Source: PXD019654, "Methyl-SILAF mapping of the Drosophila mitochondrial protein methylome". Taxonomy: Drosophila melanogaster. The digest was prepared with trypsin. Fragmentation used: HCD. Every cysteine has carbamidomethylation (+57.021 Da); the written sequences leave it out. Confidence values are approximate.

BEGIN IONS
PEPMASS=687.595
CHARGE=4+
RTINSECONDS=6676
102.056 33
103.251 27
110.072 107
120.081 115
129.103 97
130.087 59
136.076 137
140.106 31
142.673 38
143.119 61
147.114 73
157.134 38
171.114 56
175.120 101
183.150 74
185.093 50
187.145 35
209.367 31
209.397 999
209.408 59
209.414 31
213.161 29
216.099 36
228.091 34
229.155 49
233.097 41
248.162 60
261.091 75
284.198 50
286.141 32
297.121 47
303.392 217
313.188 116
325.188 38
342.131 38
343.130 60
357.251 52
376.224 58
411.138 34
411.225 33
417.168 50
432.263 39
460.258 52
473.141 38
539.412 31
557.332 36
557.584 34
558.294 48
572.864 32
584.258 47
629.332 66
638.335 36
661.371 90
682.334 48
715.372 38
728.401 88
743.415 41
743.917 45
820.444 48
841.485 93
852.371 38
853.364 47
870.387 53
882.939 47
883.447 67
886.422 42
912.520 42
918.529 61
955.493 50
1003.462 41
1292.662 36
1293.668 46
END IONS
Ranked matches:
- LPDEEANTITAYHEGGHAIVAFYTK	very strong
Elemental formula: C124H183N31O40 | Share of listed intensity explained: 33% | Backbone bonds with an ion: 13 of 24 | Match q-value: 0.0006 | From protein: ATP-dependent zinc metalloprotease YME1L (YME1L, F3YDF1) | Position in protein: 551-575 | Protein's organism: Drosophila melanogaster | Measured neutral mass: 2746.351 Da
Fragment ions: 102.06: immonium E | 110.07: immonium H | 120.08: immonium F | 129.10: y1-H2O | 130.09: y1-NH3 | 136.08: immonium Y | 147.11: y1 | 183.15: a2 | 248.16: y2 | 284.20: int(AIV) | 342.13: int(PDE) | 411.23: y3 | 558.29: y4 | 584.26: b5 | 629.33: y5 | 715.37: y13^2 | 728.40: y6 | 841.49: y7 | 852.37: b8-H2O | 853.36: b8-NH3 | 870.39: b8 | 882.94: y16^2 | 883.45: y16^2 13C | 912.52: y8 | 1292.66: y12 | 1293.67: y12 13C